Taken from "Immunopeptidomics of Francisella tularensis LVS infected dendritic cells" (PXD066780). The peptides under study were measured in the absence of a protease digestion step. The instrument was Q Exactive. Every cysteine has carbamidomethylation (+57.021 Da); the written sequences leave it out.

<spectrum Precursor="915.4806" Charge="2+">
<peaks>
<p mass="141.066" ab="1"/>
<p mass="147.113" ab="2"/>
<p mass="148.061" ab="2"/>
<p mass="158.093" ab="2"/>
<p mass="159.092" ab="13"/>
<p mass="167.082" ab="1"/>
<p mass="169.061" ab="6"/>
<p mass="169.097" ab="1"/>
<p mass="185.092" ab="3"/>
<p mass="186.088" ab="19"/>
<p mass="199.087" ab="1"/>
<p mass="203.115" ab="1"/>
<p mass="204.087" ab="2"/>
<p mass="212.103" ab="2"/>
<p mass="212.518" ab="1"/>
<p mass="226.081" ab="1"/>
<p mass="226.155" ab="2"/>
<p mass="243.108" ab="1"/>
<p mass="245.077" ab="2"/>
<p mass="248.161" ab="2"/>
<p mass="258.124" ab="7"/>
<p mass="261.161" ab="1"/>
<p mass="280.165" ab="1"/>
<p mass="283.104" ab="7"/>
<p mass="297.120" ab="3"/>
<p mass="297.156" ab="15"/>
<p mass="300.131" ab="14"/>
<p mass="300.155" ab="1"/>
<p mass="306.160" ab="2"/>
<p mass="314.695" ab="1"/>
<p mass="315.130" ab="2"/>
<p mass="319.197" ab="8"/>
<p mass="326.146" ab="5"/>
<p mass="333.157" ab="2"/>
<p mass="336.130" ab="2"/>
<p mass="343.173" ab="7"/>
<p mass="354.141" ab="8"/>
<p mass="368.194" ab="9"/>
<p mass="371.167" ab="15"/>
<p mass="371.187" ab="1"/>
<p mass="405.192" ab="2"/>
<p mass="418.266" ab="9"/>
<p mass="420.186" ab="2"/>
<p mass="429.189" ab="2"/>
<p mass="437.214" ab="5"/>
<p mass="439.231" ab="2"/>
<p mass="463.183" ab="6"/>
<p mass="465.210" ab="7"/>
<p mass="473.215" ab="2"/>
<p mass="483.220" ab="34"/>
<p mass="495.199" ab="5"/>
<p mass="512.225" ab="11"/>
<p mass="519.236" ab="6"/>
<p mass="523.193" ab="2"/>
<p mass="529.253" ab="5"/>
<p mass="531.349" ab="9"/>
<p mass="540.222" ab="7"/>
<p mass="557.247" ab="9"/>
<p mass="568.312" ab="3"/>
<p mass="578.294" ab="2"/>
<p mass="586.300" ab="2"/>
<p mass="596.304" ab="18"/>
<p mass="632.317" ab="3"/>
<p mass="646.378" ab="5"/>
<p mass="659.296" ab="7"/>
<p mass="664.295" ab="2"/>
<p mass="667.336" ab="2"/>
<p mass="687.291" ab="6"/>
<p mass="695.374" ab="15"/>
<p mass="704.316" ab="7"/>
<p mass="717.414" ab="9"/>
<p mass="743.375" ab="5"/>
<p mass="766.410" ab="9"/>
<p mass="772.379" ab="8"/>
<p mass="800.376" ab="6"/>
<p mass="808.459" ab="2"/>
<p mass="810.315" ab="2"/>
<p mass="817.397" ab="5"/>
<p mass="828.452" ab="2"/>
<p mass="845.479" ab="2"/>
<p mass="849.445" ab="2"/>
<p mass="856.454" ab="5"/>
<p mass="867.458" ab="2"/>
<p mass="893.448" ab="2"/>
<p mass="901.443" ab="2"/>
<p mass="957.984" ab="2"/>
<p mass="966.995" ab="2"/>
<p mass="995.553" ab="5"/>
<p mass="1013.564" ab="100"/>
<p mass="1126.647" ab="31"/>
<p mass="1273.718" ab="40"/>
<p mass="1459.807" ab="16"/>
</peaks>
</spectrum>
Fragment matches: y10 = 1013.564, y12 = 1273.718, int. PAQAD = 483.220, y11 = 1126.647, b2 = 186.088, int. PAQADI = 596.304, y13 = 1459.807, int. PAQ = 297.156, b4 = 371.167, b3 = 300.131, immonium W = 159.092, y5 = 531.349, b5 = 557.247, y4 = 418.266, int. PAQA = 368.194, y7 = 717.414, y3 = 319.197, b4-NH3 = 354.141, b6 = 704.316, b3-NH3 = 283.104, int. AW = 258.124, b5-NH3 = 540.222, a4 = 343.173, b7-NH3 = 800.376, int. NAWF = 519.236, b6-NH3 = 687.291, b2-NH3 = 169.061, a5 = 529.253, y6 = 646.378, y10-H2O = 995.553, b7 = 817.397, int. AWF = 405.192, y8 = 845.479, a2 = 158.093, y8-NH3 = 828.452, y1 = 147.113, int. QAD = 315.130, y2 = 248.161, int. FL = 261.161, int. QN = 243.108, int. ADI = 300.155, int. PA = 169.097
ID: GQNAWFLPAQADIVATK, 99%
Modifications: none
Monoisotopic mass: 1828.9472 Da
Bond coverage: 14 of 16
Protein's organism: Mus musculus
Precursor neutral mass: 1828.947 Da
Order not shown by the fragments: G1-Q2, P8-A9